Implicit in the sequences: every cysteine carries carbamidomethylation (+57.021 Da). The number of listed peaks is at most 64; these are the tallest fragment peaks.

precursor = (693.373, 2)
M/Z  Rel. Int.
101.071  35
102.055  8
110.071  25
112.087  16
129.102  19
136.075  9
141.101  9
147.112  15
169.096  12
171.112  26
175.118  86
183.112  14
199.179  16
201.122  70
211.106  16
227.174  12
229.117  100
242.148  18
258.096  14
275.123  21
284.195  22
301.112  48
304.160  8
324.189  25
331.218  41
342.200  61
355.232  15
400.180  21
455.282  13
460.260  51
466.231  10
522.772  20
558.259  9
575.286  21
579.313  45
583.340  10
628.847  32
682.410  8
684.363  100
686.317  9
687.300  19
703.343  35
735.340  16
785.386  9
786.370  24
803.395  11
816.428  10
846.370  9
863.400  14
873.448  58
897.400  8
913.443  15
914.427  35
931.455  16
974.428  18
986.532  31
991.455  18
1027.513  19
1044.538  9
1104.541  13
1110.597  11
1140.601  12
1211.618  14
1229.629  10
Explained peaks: 175.118 y1 +R, 331.218 y2 +R, 460.260 y3 +E, 575.286 y4 +D, 803.395 y6 +VE, 931.455 y7 +Q, 466.231 y7^2, 1044.538 y8 +L, 522.772 y8^2, 579.313 y9^2 +L, 628.847 y10^2 +V, 229.117 b2 +EV, 342.200 b3 +L, 455.282 b4 +L, 583.340 b5 +Q, 682.410 b6 +V, 1211.618 b10, 558.259 y4-17, 686.317 y5-18, 687.300 y5-17, 785.386 y6-18, 786.370 y6-17, 913.443 y7-18, 914.427 y7-17, 1027.513 y8-17, 1140.601 y9-17, 211.106 b2-18, 324.189 b3-18, 102.055 a1, 201.122 a2, 684.363 p-18^2, 199.179 int(LL-28), 227.174 int(LL), 242.148 int(LQ), 355.232 int(LLQ), 101.071 imm(Q), 112.087 imm(R-17)
Hits:
1. EVLLQVEDERR (near certain, 99%)
Mods: none | Molecular formula: C58H100N18O21 | Explained intensity: 67% | Backbone bonds with an ion: 10 of 10 | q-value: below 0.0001 | Source protein: Myosin-9 (MYH9, A0A671YDP7) | Neutral mass: 1384.731 Da | Order not fixed by the main ion series: none

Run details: The sample under study is from Sparus aurata. Sample details: material: skin mucus; treatment: hypoxia. The proteins underwent trypsin digestion. Source instrument: Q Exactive.